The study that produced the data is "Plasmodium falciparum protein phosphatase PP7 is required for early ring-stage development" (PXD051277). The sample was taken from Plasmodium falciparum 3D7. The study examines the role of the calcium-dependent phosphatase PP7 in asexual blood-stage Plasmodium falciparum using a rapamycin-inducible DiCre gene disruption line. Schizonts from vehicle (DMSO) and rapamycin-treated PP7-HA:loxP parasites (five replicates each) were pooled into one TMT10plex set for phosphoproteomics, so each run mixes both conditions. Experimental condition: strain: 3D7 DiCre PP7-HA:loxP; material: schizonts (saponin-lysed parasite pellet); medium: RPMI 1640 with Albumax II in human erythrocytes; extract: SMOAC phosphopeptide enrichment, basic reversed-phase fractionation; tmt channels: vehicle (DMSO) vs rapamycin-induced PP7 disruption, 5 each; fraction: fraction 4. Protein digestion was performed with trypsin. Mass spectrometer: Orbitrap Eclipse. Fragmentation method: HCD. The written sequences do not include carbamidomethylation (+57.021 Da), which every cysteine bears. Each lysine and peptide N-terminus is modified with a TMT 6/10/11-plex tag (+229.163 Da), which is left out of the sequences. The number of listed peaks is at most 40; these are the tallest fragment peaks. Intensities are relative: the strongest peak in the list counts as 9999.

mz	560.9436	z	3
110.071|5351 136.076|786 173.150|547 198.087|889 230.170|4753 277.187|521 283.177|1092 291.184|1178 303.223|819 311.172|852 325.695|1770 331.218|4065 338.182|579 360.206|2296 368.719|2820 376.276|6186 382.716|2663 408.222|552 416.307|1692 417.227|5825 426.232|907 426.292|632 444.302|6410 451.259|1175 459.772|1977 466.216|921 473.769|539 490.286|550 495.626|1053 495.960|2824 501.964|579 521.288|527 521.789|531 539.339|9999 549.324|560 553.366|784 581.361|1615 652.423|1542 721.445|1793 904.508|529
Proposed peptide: TIHS(ph)NS(ph)IYK 0.99
Molecular formula: C63[13C]8H117N15[15N]2O25P2
Explained intensity: 66%
From protein: AP2 domain transcription factor (PF3D7_0604100, C6KSN9)
Residues: 1828-1836
Taxon: Plasmodium falciparum
Precursor neutral mass: 1679.809 Da
Order taken from the database: S4-S6
Marked peaks: 376.276 [y1] | 539.339 [y2] | 652.423 [y3] | 331.218 [b1] | 444.302 [b2] | 581.361 [b3] | 291.184 [b3^2+] | 721.445 [y4-H3PO4] | 426.292 [b2-H2O] | 325.695 [b4-H3PO4^2+] | 382.716 [b5-H3PO4^2+] | 466.216 [b6-H3PO4^2+] | 303.223 [a1] | 416.307 [a2] | 553.366 [a3] | 110.071 [imm H] | 136.076 [imm Y] | 230.170 [cleaved tag]